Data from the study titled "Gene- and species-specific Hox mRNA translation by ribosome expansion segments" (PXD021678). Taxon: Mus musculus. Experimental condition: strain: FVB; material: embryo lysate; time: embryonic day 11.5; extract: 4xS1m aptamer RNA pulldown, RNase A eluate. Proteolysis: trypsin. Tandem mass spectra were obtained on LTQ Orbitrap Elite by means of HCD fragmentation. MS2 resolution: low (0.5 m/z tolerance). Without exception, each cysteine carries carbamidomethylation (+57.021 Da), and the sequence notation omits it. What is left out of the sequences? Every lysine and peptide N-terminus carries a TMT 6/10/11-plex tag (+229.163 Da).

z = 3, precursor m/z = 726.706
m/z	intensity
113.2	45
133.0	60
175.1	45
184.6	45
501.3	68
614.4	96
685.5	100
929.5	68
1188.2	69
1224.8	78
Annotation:
mz,ion
175.1,y1 +R
929.5,y7
501.3,b3 +LGT
614.4,b4 +L
685.5,b5 +A
Match: LGTLAPFCCPWEQLTR (90%)
Monoisotopic mass: 2177.0965 Da; Taxon: Mus musculus